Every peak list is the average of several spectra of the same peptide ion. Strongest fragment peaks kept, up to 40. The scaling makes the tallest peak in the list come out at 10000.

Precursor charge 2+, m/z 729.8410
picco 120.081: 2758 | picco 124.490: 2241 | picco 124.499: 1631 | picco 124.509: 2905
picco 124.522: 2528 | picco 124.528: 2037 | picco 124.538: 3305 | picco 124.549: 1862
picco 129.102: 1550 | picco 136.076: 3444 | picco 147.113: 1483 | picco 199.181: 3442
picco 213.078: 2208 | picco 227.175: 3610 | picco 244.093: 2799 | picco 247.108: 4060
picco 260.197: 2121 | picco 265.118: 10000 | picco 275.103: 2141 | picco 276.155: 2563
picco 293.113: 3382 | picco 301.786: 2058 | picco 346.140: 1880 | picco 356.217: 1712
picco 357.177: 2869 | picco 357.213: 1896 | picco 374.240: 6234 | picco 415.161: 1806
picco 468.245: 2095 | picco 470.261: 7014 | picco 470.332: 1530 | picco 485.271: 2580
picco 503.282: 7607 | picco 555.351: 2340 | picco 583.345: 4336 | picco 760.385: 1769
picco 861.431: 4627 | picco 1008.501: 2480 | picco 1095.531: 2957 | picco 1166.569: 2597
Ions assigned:
147.113 → y1+ +K
276.155 → y2+ +D[Methyl]
503.282 → y4+ +QV
760.385 → y6+ +QE
861.431 → y7+ +T
1008.501 → y8+ +F
1095.531 → y9+ +S
1166.569 → y10+ +A
293.113 → b2+ +EY
129.102 → y1-H2O+
357.213 → y3-H2O+
485.271 → y4-H2O+
275.103 → b2-H2O+
346.140 → b3-H2O+
265.118 → a2+
357.177 → EQV internal
120.081 → imm. F
136.076 → imm. Y
Best hit: EYASFTQEQVD[Methyl]K - 99%
Chemical formula: C64H95N15O24
Monoisotopic mass: 1457.6674 Da
Share of listed intensity explained: 48%
Source protein: Bifunctional aldehyde-alcohol dehydrogenase AdhE (adhE, P0A9Q7)
Order not shown by the fragments: E1-Y2, Q7-E8, Q9-V10

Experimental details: The sample was obtained from Escherichia coli. The spectra were recorded with HCD fragmentation.